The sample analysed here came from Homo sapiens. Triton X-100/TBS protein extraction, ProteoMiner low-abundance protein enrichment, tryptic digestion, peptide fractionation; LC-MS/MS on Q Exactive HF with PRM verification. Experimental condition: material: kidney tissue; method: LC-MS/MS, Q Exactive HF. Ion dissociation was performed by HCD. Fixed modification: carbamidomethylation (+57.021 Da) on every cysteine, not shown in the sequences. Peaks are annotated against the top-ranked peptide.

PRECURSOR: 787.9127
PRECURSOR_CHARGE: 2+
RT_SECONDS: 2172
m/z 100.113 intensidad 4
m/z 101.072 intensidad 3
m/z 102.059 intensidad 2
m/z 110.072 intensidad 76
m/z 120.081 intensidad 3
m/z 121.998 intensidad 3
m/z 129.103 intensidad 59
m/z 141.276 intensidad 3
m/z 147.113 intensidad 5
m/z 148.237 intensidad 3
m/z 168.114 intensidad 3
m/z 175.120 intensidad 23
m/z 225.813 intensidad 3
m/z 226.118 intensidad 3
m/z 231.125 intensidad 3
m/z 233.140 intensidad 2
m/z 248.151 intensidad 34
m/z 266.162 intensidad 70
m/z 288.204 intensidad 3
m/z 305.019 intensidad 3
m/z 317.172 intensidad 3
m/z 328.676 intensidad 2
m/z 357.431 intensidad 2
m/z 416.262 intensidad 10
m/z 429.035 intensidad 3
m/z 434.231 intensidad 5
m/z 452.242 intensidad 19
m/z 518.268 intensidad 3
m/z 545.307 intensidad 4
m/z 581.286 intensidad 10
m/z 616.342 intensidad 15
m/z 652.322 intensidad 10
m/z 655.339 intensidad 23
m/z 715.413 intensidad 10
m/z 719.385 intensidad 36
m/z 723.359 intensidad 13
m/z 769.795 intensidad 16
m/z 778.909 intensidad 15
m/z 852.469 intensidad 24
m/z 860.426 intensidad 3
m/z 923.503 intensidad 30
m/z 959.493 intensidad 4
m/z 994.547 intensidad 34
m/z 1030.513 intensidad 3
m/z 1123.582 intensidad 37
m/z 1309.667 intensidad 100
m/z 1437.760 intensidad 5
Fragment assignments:
* 175.120 = y1
* 288.204 = y2
* 416.262 = y3
* 545.307 = y4
* 616.342 = y5
* 715.413 = y6
* 852.469 = y7
* 923.503 = y8
* 994.547 = y9
* 1123.582 = y10
* 1309.667 = y11
* 655.339 = y11^2+
* 1437.760 = y12
* 719.385 = y12^2+
* 266.162 = b2
* 452.242 = b3
* 581.286 = b4
* 652.322 = b5
* 723.359 = b6
* 860.426 = b7
* 959.493 = b8
* 248.151 = b2-H2O
* 434.231 = b3-H2O
* 778.909 = prec-H2O^2+
* 101.072 = Imm-Q
* 110.072 = Imm-H
Assignment: HKWEAAHVAEQLR, almost certain, 99%
Formula: C70H107N23O19 | Intensity explained: 82% | Bonds covered: 12 of 12